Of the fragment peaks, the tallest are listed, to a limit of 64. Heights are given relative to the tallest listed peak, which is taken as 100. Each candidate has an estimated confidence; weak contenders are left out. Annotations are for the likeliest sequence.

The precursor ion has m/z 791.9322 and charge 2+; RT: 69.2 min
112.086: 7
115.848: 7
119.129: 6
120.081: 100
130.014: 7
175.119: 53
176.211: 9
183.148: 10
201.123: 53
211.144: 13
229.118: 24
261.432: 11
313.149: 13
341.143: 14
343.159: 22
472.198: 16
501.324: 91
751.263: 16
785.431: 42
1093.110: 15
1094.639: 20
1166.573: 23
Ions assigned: 112.086: imm(R-NH3), 175.119: y1, 183.148: PL-CO internal, 201.123: a2, 211.144: PL internal, 229.118: b2, 341.143: NEP internal, 343.159: b3, 472.198: b4, 501.324: y4, 785.431: y7-NH3, 1094.639: y10-NH3
Assignment: DLNEPLVSVDGLRR (90%)
Modifications: none; Chemical formula: C67H115N21O23; Theoretical neutral mass: 1581.8475 Da; Intensity explained: 64%; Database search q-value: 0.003; Measured neutral mass: 1581.850 Da

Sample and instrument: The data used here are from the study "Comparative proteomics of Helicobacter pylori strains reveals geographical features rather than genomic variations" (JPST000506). The peptides come from proteins digested with trypsin.